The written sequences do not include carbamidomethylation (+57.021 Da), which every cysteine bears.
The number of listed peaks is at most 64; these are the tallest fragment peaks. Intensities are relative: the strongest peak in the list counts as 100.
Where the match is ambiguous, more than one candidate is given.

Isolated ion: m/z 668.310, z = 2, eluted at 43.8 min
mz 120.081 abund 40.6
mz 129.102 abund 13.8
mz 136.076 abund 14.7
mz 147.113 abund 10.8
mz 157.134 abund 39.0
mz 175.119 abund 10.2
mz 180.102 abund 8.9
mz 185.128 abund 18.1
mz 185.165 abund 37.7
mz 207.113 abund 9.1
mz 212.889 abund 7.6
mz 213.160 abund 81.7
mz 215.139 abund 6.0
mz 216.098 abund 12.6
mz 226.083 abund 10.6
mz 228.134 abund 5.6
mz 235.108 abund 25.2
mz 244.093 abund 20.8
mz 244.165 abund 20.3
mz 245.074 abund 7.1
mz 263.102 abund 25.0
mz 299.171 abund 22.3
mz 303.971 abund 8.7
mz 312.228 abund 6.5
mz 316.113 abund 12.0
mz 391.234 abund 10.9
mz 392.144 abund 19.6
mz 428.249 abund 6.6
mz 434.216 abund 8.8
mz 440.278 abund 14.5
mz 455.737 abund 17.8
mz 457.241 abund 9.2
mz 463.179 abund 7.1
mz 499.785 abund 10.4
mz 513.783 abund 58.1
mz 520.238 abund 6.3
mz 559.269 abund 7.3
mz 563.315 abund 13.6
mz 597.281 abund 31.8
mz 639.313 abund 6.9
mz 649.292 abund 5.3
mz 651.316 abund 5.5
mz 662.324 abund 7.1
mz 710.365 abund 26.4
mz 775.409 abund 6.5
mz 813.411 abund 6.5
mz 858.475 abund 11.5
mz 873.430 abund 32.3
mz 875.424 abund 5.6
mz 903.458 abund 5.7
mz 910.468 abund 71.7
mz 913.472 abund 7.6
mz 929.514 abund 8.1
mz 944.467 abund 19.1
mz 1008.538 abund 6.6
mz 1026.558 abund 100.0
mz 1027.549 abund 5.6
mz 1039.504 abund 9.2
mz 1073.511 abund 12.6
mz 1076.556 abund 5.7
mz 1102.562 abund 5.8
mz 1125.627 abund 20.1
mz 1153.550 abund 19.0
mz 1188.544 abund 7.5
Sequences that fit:
1. FDEAYIYMQR | 0.99
PTMs: none
Formula: C61H86N14O18S
Calculated monoisotopic mass: 1334.5965 Da
Matched intensity: 26%
Bond coverage: 8 of 9
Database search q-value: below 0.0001
Species: Homo sapiens
Order not shown by the fragments: M8-Q9
Peaks accounted for: 175.119 y1+, 434.216 y3+, 597.281 y4+, 710.365 y5+, 873.430 y6+, 944.467 y7+, 1073.511 y8+, 1188.544 y9+, 263.102 b2+, 392.144 b3+, 463.179 b4+, 235.108 a2+, 316.113 internal-DEA, 120.081 immonium F, 136.076 immonium Y

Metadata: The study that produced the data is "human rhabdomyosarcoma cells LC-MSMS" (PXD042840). Derived from Homo sapiens. Sample details: strain: RD cell line; EV-A71 strain H; material: cells; medium: DMEM with 2% FBS; treatment: EV-A71 infection + vehicle (PBS); dose: MOI 0.01; time: 24 h. The digest was prepared with trypsin. The instrument in this experiment was Q Exactive HF; ions were fragmented by HCD.